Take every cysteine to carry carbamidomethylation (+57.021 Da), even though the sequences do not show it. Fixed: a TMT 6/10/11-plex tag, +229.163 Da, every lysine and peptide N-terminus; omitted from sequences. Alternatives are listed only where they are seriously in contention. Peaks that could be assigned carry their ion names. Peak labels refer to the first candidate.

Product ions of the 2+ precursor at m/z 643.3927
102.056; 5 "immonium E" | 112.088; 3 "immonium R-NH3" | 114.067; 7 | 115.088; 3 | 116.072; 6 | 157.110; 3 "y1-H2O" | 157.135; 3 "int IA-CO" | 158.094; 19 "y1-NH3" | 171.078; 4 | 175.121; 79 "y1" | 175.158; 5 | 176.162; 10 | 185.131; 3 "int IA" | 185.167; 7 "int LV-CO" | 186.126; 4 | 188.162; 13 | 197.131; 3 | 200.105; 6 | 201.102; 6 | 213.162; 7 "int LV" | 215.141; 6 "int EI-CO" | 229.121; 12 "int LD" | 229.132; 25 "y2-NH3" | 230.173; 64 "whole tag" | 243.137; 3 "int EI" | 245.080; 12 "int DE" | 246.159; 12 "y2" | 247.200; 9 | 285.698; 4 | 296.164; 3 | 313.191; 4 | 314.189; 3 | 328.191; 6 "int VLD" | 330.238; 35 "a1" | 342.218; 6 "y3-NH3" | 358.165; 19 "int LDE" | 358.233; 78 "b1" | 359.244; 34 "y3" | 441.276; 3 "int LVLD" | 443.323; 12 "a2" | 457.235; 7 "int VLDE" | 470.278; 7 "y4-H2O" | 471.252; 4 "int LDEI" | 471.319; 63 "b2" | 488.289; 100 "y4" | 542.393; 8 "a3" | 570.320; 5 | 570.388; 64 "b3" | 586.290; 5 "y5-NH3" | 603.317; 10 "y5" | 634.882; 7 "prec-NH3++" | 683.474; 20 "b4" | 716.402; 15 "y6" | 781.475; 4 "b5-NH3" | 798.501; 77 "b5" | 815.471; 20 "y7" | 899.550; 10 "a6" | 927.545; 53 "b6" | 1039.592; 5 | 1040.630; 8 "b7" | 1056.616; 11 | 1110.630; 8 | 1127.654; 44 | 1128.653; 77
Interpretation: QLVLDEIAR (firm, 99%)
PTMs: only the fixed ones | Calculated monoisotopic mass: 1284.7604 Da | Intensity explained: 80% | Cleavages seen: 8 of 8 | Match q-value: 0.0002 | Taxon: Desulfitobacterium hafniense

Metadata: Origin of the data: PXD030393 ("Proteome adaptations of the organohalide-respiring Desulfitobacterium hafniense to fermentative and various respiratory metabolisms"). Source species: Desulfitobacterium hafniense DCB-2. Recorded for this sample: strain: DCB-2; material: cells; extract: OFF-Gel peptide fraction; fraction: 02. The sample was digested using trypsin. These are HCD spectra acquired on Orbitrap Fusion Lumos.